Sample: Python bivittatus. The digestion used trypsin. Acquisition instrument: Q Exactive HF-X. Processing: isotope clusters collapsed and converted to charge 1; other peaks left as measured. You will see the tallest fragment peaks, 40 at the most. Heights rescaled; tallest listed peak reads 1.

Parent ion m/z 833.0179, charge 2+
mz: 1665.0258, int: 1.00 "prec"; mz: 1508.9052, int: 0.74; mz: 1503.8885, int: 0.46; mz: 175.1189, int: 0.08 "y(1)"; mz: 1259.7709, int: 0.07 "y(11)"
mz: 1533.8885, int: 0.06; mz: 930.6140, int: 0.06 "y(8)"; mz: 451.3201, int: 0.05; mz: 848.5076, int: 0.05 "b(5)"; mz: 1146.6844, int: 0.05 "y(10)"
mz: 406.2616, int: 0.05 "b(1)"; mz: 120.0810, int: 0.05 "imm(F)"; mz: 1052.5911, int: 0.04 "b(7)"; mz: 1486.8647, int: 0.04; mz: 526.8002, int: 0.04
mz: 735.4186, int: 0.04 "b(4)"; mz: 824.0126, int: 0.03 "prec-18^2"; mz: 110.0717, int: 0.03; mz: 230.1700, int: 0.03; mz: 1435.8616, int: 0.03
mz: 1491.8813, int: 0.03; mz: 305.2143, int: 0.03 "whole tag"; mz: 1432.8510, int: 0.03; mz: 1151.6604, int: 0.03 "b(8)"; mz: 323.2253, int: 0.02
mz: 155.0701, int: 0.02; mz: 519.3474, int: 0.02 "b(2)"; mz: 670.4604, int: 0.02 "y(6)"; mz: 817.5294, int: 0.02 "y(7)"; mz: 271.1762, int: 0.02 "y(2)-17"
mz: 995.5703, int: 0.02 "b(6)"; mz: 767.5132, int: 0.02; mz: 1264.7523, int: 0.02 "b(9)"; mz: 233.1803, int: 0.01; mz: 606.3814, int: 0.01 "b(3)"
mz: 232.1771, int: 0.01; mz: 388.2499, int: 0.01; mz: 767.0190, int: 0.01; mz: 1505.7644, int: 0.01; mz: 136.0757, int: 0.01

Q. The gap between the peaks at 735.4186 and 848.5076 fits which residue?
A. Between the peaks lies a gap of 113.0890, matching leucine or isoleucine (L/I), for which the residue mass is 113.0841.

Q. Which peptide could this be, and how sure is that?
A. [+304.2071]-TLSEIFGVLLLR
Match confidence: 99%

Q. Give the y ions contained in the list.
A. y1, y6, y7, y8, y10 and y11.

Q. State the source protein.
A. Phosphatidylinositol 3-kinase regulatory subunit beta (PIK3R2, A0A9F2KUN0), residues 260 to 271.